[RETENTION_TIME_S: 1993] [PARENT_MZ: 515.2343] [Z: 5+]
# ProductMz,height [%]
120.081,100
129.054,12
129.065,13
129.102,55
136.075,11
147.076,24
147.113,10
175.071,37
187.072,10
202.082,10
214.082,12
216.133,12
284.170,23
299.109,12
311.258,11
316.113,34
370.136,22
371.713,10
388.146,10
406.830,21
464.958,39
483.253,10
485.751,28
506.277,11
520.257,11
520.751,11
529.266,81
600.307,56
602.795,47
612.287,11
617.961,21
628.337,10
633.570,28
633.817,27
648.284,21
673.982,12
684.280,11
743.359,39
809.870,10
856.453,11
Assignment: SSGSSEGQSKTESDFSNLDSEKHK picked at isotope +1 - probable
Bonds covered: 10 of 23 | Protein match: tRNA N(3)-cytidine methyltransferase METTL8, mitochondrial (METTL8, Q9H825) | Location: 159-182 | Precursor neutral mass: 2571.135 Da (M+1 peak)
Ions assigned:
ion	m/z
imm(F)	120.081
y1-H2O	129.102
a2	147.076
y1	147.113
b2	175.071
internal EG	187.072
internal SN	202.082
b3-H2O	214.082
internal SK	216.133
y2	284.170
b5-H2O	388.146
y8^2	485.751
y9-H2O^2	520.257
y9-NH3^2	520.751
y9^2	529.266
y10^2	602.795
y16^3	617.961
y5	628.337
b14^2	684.280
y6	743.359
y14-H2O^2	809.870
y7	856.453

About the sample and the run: Organism(s): Homo sapiens. The peptides come from proteins digested with trypsin. Peptides were fragmented with HCD.